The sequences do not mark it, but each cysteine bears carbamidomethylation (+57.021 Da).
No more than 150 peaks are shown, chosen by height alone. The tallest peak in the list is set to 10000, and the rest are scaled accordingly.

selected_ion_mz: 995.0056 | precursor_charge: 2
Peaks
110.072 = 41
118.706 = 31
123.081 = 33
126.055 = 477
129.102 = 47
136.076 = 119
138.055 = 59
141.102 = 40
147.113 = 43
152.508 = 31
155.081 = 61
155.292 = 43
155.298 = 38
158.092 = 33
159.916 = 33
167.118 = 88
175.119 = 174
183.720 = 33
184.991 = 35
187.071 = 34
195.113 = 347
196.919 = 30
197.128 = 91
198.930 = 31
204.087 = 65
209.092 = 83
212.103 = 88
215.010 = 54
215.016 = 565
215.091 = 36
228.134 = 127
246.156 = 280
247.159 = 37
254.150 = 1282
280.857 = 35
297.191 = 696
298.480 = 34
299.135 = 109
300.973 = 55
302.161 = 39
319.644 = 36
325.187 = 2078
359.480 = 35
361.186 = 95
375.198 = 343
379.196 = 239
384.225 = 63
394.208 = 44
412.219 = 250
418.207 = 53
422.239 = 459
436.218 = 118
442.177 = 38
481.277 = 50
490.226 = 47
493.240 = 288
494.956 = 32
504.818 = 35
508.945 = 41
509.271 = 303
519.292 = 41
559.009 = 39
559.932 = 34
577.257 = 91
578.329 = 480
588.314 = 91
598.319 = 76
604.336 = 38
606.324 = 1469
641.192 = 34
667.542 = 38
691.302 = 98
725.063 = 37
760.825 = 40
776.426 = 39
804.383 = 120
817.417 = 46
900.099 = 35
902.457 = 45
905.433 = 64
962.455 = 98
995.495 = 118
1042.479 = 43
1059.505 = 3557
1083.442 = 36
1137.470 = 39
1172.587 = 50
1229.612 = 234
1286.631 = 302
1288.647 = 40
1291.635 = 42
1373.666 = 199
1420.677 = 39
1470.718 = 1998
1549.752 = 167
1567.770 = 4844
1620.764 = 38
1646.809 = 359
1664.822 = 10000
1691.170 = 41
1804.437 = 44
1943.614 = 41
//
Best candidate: [Delta:H(2)C(2)]-IGGAPPPSGGLPGTLNSDEAR
Reliability: high
Mods: an acetaldehyde adduct on the N-terminus
Calculated mass: 1987.9963 Da
Precursor error: +0.2 ppm
Explained intensity: 84%
Bond coverage: 19 of 20
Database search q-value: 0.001
Peak identities: 155.081 (internal-PG), 158.092 (y1-NH3), 167.118 (internal-PP-CO), 175.119 (y1), 195.113 (internal-PP), 197.128 (b2), 228.134 (internal-LN), 246.156 (y2), 247.159 (y2 isotope), 254.150 (b3), 297.191 (a4), 299.135 (internal-PSGG), 325.187 (b4), 375.198 (y3), 379.196 (internal-PPPS), 412.219 (internal-PSGGL), 422.239 (b5), 436.218 (internal-PPPSG), 490.226 (y4), 493.240 (internal-PPPSGG), 509.271 (internal-PPSGGL), 519.292 (b6), 577.257 (y5), 691.302 (y6), 804.383 (y7), 817.417 (b10), 905.433 (y8), 962.455 (y9), 1042.479 (y10-NH3), 1059.505 (y10), 1172.587 (y11), 1229.612 (y12), 1286.631 (y13), 1373.666 (y14), 1470.718 (y15), 1549.752 (y16-H2O), 1567.770 (y16), 1646.809 (y17-H2O), 1664.822 (y17)

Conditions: The sample under study is from Nicotiana benthamiana. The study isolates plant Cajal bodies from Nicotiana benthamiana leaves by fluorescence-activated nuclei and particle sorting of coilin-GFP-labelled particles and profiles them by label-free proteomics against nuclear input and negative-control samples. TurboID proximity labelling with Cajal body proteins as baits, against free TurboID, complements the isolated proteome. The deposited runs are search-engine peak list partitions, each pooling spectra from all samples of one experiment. Conditions of this sample: material: leaf; extract: streptavidin-enriched biotinylated proteins; treatment: biotin labelling; method: Q Exactive HF, top7; pooled peak list. Peptides were generated by digestion with trypsin. Where isotope peaks gave a fragment's charge, it was converted to its singly charged m/z.